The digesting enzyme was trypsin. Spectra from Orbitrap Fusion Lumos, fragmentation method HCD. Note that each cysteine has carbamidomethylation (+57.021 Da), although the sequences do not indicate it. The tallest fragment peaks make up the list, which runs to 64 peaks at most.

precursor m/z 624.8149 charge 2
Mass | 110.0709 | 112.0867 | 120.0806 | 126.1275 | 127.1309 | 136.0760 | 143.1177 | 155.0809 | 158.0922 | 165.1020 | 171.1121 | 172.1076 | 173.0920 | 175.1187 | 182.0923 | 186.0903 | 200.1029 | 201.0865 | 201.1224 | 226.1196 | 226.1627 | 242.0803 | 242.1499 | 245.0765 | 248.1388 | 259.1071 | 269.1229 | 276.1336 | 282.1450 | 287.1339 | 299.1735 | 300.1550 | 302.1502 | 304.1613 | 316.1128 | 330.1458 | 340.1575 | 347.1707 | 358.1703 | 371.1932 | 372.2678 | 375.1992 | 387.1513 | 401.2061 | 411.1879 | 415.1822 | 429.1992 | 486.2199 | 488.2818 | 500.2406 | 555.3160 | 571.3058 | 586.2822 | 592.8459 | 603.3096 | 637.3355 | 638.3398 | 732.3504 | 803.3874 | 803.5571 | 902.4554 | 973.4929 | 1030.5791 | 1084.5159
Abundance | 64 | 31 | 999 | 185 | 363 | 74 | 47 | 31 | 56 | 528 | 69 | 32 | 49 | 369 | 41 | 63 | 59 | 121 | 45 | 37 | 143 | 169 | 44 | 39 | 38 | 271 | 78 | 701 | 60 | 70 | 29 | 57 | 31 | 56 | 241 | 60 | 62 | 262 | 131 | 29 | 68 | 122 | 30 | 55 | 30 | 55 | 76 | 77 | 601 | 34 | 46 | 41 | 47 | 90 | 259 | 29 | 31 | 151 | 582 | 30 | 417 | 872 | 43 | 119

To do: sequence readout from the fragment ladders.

Since the precursor at m/z 624.8149 has charge 2+, its neutral mass is 1247.615 Da.

Here is the y series, read from the C-terminus and starting from water plus a proton (19.018):
y1 175.1187: +156.1009 = R
y2 304.1613: +129.0426 = E
y3 375.1992: +71.0379 = A
y4 488.2818: +113.0826 = L/I
y5 603.3096: +115.0278 = D
y6 732.3504: +129.0408 = E
y7 803.3874: +71.0370 = A
y8 902.4554: +99.0680 = V
y9 973.4929: +71.0375 = A
Between the last y ion and the whole peptide (MH+): 275.13 = a gap consistent with F + Q, or K + M(+15.99)

The b ladder begins at 1.007 (a proton) and is read from the N-terminus:
b2 276.1336: +275.1263 = a gap consistent with F + Q, or K + M(+15.99)
b3 347.1707: +71.0371 = A

What the steps support is <275.1263>AVAEDLAER; they leave the rest open. Leu and Ile weigh the same, so both are written L.

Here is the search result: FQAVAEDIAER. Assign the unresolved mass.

Gap 275.1263 -> FQ (275.127)
Calculated mass 1247.615 Da; observed 1247.615 Da.

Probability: 99%
Ion assignments: 175.12 = y1 | 304.16 = y2 | 375.20 = y3 | 488.28 = y4 | 603.31 = y5 | 732.35 = y6 | 803.39 = y7 | 902.46 = y8 | 973.49 = y9 | 276.13 = b2 | 347.17 = b3 | 158.09 = y1-NH3 | 287.13 = y2-NH3 | 358.17 = y3-NH3 | 586.28 = y5-NH3 | 1084.52 = y10-NH3 | 259.11 = b2-NH3 | 330.15 = b3-NH3 | 248.14 = a2 | 143.12 = int(AV-CO) | 171.11 = int(AV) | 172.11 = int(QA-CO) | 173.09 = int(AE-CO) | 200.10 = int(QA) | 201.09 = int(AE) | 242.15 = int(AVA) | 245.08 = int(ED) | 282.15 = int(VAE-H2O) | 299.17 = int(QAV) | 300.16 = int(VAE) | 316.11 = int(AED) | 371.19 = int(AVAE) | 415.18 = int(VAED) | 429.20 = int(AEDI) | 112.09 = R-NH3 immonium | 120.08 = F immonium